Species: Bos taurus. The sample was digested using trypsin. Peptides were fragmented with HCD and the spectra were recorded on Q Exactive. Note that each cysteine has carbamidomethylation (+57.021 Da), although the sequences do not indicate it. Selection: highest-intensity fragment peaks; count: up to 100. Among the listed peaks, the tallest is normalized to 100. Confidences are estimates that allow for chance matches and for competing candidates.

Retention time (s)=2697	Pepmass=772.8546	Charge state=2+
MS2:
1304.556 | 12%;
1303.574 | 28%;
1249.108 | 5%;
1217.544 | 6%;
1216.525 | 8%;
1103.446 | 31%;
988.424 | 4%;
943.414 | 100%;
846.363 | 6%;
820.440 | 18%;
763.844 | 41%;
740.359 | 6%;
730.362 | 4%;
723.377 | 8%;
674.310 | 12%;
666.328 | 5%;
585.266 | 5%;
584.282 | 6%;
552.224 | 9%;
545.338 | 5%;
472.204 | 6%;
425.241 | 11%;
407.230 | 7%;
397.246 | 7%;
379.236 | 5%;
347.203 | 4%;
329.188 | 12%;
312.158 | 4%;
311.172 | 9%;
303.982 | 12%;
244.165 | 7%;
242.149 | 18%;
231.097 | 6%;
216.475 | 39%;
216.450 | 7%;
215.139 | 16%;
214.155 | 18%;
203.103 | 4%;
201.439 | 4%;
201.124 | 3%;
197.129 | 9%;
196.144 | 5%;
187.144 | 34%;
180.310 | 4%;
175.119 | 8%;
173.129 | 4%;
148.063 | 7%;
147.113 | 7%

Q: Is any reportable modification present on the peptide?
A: None.

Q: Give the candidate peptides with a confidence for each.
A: QLSLCPGDSEEGPR
Certainty: 0.99

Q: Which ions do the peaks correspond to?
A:
mz,ion
943.414,y9
763.844,parent-H2O²⁺
1103.446,y10
1303.574,y12
242.149,b2
214.155,a2
674.310,y6
329.188,b3
425.241,b4-NH3
552.224,y10²⁺
311.172,b3-H2O
175.119,y1
1216.525,b11
472.204,y9²⁺
846.363,y8
584.282,b5-H2O
585.266,b5-NH3
312.158,b3-NH3
173.129,internal-LS-CO
201.124,internal-LS

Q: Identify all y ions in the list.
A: y1, y6, y8, y9, y10 and y12.

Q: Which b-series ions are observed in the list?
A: b2, b3 and b11.

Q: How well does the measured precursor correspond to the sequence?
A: The theoretical m/z is 772.8541, which gives an error of +0.6 ppm.